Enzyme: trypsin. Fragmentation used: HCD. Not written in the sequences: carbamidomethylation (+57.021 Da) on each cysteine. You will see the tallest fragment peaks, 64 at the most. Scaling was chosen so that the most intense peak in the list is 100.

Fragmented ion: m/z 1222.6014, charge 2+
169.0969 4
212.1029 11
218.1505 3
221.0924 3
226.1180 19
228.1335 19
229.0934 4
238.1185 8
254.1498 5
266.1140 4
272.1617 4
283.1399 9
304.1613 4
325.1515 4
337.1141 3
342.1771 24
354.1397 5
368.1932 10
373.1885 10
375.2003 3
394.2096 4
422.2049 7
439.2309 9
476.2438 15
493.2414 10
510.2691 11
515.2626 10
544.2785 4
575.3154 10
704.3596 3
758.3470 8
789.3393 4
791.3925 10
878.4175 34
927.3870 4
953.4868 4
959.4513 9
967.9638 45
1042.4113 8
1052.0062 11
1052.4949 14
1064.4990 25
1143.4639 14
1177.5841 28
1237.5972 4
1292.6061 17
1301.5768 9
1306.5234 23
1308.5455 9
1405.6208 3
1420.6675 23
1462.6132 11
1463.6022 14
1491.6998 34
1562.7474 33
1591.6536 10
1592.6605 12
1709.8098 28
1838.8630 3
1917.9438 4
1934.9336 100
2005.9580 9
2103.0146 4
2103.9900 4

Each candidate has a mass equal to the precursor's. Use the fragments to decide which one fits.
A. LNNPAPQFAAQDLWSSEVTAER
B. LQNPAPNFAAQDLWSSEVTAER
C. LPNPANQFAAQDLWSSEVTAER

Answer A: LNNPAPQFAAQDLWSSEVTAER. The b and y ions that match come to 24 for A, 15 for B and 15 for C.

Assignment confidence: 0.99
Peak labels:
internal PA 169.0969
internal NP 212.1029
internal PQ 226.1180
b2 228.1335
internal NN 229.0934
internal VTA-H2O 254.1498
internal VTA 272.1617
internal NPA 283.1399
y2 304.1613
b3-NH3 325.1515
b3 342.1771
internal PQF 373.1885
y3 375.2003
internal PAPQ 394.2096
b4-NH3 422.2049
b4 439.2309
y4 476.2438
b5-NH3 493.2414
b5 510.2691
internal PQFAA 515.2626
y5 575.3154
y6 704.3596
y7 791.3925
y8 878.4175
b9 953.4868
y17-NH3 2+ 959.4513
y17 2+ 967.9638
y19 2+ 1052.0062
y9 1064.4990
y10 1177.5841
y11 1292.6061
y12 1420.6675
y13 1491.6998
y14 1562.7474
y15 1709.8098
y17 1934.9336
y18 2005.9580
y19 2103.0146